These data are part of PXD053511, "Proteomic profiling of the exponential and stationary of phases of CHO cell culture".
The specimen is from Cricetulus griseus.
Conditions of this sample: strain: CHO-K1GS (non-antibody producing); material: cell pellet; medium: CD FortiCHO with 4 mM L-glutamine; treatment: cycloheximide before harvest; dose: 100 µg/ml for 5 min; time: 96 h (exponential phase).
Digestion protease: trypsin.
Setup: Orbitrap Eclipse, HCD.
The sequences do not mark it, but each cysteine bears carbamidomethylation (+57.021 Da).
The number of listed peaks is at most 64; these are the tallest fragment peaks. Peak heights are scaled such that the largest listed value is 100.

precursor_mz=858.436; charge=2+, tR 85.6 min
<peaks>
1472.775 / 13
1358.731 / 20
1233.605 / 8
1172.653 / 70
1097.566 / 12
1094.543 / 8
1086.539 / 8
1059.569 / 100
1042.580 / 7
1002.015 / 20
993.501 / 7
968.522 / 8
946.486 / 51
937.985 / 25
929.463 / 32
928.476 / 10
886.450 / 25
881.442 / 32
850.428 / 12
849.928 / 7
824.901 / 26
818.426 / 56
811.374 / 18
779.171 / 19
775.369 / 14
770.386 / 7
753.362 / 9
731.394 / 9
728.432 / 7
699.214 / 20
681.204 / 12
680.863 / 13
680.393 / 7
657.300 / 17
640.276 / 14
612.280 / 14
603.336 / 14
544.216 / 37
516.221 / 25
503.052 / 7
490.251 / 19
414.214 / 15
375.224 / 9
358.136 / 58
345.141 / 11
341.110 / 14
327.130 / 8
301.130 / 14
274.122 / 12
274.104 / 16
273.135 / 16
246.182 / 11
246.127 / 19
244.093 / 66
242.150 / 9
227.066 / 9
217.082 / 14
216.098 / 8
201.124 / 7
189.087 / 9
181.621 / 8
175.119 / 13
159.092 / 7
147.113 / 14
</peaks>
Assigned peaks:
| m/z | ion |
|---|---|
| 147.113 | y1 +K |
| 246.182 | y2 +V |
| 375.224 | y3 +E |
| 490.251 | y4 +D |
| 603.336 | y5 +L |
| 731.394 | y6 +Q |
| 818.426 | y7 +S |
| 946.486 | y8 +Q |
| 1059.569 | y9 +L |
| 1172.653 | y10 +L |
| 1358.731 | y11 +W |
| 1472.775 | y12 +N |
| 244.093 | b2 +DQ |
| 358.136 | b3 +N |
| 544.216 | b4 +W |
| 657.300 | b5 +L |
| 770.386 | b6 +L |
| 928.476 | y8-H2O |
| 929.463 | y8-NH3 |
| 227.066 | b2-NH3 |
| 341.110 | b3-NH3 |
| 640.276 | b5-NH3 |
| 753.362 | b6-NH3 |
| 216.098 | a2 |
| 516.221 | a4 |
| 849.928 | prec-NH3++ |
| 242.150 | int LQ |
| 273.135 | int NW-CO |
| 301.130 | int NW |
| 414.214 | int NWL |
| 159.092 | imm. W |
| 850.428 | prec-NH3++ M+1 |
Putative peptide: DQNWLLQSQLDEVK
Confidence in the match: secure
Competing matches: none
Formula: C75H118N20O26